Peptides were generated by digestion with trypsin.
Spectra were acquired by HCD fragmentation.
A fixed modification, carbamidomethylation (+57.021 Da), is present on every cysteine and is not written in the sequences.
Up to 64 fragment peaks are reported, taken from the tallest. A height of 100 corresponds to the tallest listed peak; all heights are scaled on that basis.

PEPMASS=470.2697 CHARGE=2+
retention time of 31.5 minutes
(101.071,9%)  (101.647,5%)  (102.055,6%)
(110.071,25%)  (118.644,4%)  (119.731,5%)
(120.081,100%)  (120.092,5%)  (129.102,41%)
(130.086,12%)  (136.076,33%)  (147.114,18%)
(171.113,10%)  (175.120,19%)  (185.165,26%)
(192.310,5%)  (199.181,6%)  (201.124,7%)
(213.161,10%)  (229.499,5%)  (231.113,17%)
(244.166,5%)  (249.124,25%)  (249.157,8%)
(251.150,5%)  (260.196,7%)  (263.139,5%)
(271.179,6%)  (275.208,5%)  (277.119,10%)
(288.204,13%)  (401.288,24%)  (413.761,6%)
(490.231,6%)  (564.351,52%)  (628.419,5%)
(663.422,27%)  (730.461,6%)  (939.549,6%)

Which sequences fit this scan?
EFVYIIR (secure, 99%)

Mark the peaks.
175.120 is y1, 288.204 is y2, 401.288 is y3, 564.351 is y4, 663.422 is y5, 277.119 is b2, 271.179 is y2-NH3, 102.055 is a1, 249.124 is a2, 263.139 is internal-VY, 120.081 is immonium F, 136.076 is immonium Y

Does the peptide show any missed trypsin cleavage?
None present.

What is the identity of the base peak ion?
m/z 120.081 represents immonium F, namely the immonium ion of phenylalanine.

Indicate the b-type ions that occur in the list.
b2.